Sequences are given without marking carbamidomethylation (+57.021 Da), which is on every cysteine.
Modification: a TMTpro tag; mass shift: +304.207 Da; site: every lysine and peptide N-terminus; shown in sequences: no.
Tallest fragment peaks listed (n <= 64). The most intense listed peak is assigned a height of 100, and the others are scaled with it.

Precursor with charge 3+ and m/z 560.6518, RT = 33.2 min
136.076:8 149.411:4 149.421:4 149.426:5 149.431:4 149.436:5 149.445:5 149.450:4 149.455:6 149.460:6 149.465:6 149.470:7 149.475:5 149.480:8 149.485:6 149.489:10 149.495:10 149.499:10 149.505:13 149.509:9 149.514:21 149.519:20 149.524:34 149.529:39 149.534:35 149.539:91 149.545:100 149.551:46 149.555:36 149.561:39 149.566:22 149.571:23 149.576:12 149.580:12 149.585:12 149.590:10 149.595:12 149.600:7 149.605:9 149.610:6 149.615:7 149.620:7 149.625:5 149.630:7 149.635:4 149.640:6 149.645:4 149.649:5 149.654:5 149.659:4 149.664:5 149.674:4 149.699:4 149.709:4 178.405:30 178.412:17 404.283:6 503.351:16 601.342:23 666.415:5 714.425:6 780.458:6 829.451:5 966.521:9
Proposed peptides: {"VVYGGADIGQQIR": "good, 90%"}
Modified residues: only the fixed ones; Mass error: +0.5 ppm; Intensity explained: 9%; Bond coverage: 7 of 12; Peptide ends: one end was not made by the enzyme; Order taken from the database: G9-R13
Labelled peaks:
m/z 601.342: y(5)
m/z 714.425: y(6)
m/z 829.451: y(7)
m/z 404.283: b(1)
m/z 503.351: b(2)
m/z 666.415: b(3)
m/z 780.458: b(5)
m/z 966.521: b(7)
m/z 136.076: immonium Y

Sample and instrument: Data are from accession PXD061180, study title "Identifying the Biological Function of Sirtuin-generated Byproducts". The analysed material came from Homo sapiens. Experimental condition: strain: HCT116; material: cell lysate; extract: soluble fraction after 48-58 °C heat gradient; multiplexed treatments: water control, O-acetyl-ADP-ribose, ADP-ribose, nicotinamide, NAD, AMP (1 mM each). The peptides come from proteins digested with trypsin. MS2 spectra: HCD, acquired on Orbitrap Fusion Lumos.